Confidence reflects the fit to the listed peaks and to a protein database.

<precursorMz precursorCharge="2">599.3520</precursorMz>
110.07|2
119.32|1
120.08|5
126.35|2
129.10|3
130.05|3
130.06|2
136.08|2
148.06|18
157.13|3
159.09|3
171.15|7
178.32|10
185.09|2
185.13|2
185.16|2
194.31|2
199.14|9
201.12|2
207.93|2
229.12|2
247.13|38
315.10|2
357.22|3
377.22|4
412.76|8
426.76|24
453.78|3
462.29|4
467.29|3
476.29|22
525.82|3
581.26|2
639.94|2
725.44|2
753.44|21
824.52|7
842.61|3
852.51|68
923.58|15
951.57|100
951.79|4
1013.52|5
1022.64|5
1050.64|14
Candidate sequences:
- LSRPLWVVVE - 0.99
PTMs: none
Mass error: -1.9 ppm
Share of listed intensity explained: 84%
Bonds covered: 6 of 9
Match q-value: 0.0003
Observed mass: 1196.689 Da
Ions assigned:
148.06 → y1
247.13 → y2
201.12 → b2
357.22 → b3
753.44 → b6
377.22 → b6++
852.51 → b7
426.76 → b7++
951.57 → b8
476.29 → b8++
1050.64 → b9
525.82 → b9++
130.05 → y1-H2O
229.12 → y2-H2O
467.29 → b8-H2O++
725.44 → a6
824.52 → a7
923.58 → a8
1022.64 → a9
171.15 → internal-VV-CO
199.14 → internal-VV
159.09 → immonium W

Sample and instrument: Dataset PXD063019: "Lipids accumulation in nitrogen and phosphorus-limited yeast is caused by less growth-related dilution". Species in the dataset: Yarrowia lipolytica and Rhodotorula toruloides. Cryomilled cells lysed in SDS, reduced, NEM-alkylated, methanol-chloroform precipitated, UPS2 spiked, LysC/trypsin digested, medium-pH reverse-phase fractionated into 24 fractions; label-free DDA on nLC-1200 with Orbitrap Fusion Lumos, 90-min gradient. The protease used was trypsin. Peptides were fragmented with HCD.